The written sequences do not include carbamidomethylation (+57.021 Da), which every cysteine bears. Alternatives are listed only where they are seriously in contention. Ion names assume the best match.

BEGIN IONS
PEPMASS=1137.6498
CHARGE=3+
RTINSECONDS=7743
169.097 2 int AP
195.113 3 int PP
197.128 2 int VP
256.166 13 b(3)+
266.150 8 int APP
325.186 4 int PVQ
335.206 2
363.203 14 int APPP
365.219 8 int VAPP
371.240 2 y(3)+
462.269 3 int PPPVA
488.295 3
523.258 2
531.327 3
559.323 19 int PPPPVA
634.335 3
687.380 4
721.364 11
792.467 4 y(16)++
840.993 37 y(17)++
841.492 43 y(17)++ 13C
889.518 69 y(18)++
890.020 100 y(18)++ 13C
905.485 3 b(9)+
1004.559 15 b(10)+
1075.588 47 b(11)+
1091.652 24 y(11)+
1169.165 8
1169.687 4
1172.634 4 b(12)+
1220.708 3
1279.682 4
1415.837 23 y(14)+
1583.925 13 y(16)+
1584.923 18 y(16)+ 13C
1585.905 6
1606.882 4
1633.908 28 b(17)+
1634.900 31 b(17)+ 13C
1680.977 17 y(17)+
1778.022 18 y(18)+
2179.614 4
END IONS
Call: AAIVPSQTHVAPPPPVAPPPAPVQPVSAAPVVVPR
P(correct): 90%
Chemical formula: C159H256N42O41
Precursor error: +1.1 ppm
Matched intensity: 90%
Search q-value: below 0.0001
From protein: Chromosomal replication initiator protein DnaA (dnaA, Q9I7C5)
Location: 88-122
Organism: Pseudomonas aeruginosa
Order not fixed by the main ion series: A1-I3, V4-H9, P13-A17, P20-A21, P22-Q24, P25-V32, V33-R35

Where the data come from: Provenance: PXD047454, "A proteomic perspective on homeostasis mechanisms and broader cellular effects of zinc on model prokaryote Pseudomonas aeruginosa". The origin of the sample is Pseudomonas aeruginosa PAO1. Conditions of this sample: material: cells; medium: M9 minimal medium; time: 16 h (mid-log phase). Peptides were produced with trypsin as the protease. The instrument used was Q Exactive.